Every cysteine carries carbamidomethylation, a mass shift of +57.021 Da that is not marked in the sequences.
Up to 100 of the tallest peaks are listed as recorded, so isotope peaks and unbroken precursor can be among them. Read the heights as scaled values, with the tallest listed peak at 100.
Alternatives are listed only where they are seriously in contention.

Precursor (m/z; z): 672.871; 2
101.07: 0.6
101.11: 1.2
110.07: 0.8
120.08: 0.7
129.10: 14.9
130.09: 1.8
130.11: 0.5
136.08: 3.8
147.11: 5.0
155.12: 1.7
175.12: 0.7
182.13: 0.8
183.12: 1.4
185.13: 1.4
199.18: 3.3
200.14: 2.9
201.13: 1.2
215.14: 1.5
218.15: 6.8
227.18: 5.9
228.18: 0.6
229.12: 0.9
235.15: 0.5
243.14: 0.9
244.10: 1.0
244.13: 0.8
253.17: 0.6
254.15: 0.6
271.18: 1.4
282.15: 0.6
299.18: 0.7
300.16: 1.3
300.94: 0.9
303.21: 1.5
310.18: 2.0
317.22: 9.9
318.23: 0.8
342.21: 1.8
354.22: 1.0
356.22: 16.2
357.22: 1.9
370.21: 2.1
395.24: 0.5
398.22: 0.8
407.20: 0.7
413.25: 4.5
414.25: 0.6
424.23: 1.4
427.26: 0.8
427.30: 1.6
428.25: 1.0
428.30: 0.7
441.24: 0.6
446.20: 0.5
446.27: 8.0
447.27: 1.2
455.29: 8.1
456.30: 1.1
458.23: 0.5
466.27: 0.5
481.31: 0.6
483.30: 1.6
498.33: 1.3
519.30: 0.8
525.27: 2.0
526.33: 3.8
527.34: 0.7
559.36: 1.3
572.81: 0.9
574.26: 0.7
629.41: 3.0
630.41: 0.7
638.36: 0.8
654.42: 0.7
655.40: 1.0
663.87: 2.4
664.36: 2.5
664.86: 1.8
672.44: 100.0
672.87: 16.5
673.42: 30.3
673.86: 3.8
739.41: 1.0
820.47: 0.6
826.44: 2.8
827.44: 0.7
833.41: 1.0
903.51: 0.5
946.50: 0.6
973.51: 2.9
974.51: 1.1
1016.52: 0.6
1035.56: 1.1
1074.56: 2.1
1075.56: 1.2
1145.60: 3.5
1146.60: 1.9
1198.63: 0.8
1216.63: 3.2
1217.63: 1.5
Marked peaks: y1 (147.11) | y2 (310.18) | y3 (424.23) | y4 (525.27) | y5 (638.36) | y6 (739.41) | y6(2+) (370.21) | y7 (826.44) | y8 (973.51) | y9 (1074.56) | y10 (1145.60) | y11 (1216.63) | b2 (200.14) | b3 (271.18) | b5 (519.30) | b8 (820.47) | b10 (1035.56) | b11 (1198.63) | y1-H2O (129.10) | y1-NH3 (130.09) | y3-NH3 (407.20) | b2-H2O (182.13) | b2-NH3 (183.12) | b3-H2O (253.17) | b3-NH3 (254.15) | b4-H2O (354.22) | b9-H2O (903.51) | a1 (101.11) | prec-H2O(2+) (663.87) | prec-NH3(2+) (664.36) | prec(2+) (672.87) | int AAT (244.13) | immonium F (120.08) | immonium Y (136.08) | y1-H2O M+1 (130.11) | prec-NH3(2+) M+1 (664.86) | y7 M+1 (827.44) | y8 M+1 (974.51) | y9 M+1 (1075.56) | y10 M+1 (1146.60) | y11 M+1 (1217.63)
Sequences that fit:
1. KAATFSTLTNYK	high, 99%
Elemental formula: C61H97N15O19
Theoretical neutral mass: 1343.7085 Da
Matched intensity: 28%
Backbone bonds with an ion: 11 of 11

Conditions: Sample conditions: material: bacterial cells; medium: meat simulation medium; time: exponential growth phase. The protease here was trypsin. For these measurements the instrument was Q Exactive HF-X and fragmentation was done by HCD.